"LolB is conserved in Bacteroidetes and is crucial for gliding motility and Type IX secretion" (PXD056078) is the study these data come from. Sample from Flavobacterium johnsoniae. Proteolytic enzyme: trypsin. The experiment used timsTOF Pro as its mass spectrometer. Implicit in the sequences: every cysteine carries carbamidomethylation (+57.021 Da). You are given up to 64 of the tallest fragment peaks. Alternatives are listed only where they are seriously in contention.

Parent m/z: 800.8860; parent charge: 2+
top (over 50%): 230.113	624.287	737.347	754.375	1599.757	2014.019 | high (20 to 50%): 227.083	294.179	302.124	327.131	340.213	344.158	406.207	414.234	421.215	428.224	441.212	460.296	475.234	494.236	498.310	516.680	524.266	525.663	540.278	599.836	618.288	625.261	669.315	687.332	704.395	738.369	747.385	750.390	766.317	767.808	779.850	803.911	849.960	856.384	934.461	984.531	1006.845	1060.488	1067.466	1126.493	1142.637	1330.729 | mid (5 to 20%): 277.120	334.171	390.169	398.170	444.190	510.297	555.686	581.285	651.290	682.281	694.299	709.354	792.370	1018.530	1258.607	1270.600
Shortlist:
1. QATGGPEIFENINPN	weak
Neutral mass: 1599.757 Da
Annotated peaks: 230.113 -> y2, 327.131 -> y3-NH3, 344.158 -> y3, 398.170 -> b5-NH3, 494.236 -> b6-H2O, 737.347 -> b8-NH3, 754.375 -> b8, 792.370 -> precursor-NH3^2